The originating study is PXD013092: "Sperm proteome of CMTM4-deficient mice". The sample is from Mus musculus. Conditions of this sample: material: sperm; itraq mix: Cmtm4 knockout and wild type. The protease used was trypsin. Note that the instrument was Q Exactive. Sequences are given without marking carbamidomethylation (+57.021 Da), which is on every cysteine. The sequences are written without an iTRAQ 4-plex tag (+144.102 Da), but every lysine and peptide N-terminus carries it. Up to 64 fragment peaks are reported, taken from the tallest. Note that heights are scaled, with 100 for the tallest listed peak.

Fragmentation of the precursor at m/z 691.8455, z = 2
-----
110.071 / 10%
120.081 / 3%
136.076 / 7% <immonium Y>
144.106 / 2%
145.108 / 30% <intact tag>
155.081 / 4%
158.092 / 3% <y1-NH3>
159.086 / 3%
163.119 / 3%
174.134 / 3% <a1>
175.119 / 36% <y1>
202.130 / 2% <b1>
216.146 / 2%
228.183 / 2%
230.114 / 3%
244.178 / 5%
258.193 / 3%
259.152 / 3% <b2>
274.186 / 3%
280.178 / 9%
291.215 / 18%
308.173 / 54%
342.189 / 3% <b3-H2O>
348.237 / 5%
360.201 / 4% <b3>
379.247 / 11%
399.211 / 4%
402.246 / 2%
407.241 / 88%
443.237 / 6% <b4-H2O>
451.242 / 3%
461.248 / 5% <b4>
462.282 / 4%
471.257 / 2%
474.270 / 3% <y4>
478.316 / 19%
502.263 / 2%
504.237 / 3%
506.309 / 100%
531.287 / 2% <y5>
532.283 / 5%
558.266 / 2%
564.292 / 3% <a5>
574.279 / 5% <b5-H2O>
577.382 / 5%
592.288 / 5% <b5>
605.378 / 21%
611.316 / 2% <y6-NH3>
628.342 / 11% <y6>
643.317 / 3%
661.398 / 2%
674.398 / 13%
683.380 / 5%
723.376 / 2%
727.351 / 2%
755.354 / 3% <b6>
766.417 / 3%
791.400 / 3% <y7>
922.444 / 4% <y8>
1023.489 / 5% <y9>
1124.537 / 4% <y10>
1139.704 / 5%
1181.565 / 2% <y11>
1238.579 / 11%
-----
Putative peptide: GGTTMYPGIADR [uncertain, 50%] / GGTTMYPGLADR [uncertain, 50%]
Mass alone cannot separate the I and L versions.